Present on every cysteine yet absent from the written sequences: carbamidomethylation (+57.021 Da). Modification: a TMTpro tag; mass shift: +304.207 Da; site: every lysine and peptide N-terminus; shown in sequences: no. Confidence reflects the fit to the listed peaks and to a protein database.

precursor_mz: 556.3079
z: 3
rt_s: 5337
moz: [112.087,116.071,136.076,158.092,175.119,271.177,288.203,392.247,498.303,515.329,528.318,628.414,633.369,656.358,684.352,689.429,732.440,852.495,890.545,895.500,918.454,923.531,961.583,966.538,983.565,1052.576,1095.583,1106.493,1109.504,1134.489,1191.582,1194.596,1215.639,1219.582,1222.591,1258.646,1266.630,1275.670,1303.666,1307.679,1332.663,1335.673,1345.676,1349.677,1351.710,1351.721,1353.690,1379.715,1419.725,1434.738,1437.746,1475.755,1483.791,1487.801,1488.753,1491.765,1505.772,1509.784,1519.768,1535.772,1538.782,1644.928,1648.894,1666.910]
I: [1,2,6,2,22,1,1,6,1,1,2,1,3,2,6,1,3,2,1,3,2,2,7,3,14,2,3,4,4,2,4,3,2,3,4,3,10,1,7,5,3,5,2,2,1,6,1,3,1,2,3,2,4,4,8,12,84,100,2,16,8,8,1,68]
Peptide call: SYEAYVLNIIR, carrying a sodium ion in place of a proton (+21.982 Da) at an undetermined site (40%); alternatively anything else (60%)
Explained peaks: precursor 1666.910 | y1 175.119 | b8 1266.630 | y8 961.583 | b1 392.247 | Y immonium 136.076 | a9 1351.721 | b9 1379.715 | y10-NH3 1258.646 | y9-NH3 1095.583 | y1-NH3 158.092 | y7 890.545 | y4-NH3 498.303 | y10 1275.670 | y2-NH3 271.177 | y2 288.203 | y5 628.414 | R-NH3 immonium 112.087 | y4 515.329

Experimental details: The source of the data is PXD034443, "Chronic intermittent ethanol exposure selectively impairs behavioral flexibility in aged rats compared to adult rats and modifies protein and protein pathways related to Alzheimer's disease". The origin of the sample is Rattus norvegicus. Experimental condition: material: hippocampus; time: aged (70 weeks old at start); tmt mix: ethanol gavage and water gavage rats; fraction: 9. The proteins were cleaved with trypsin. MS used: Q Exactive HF.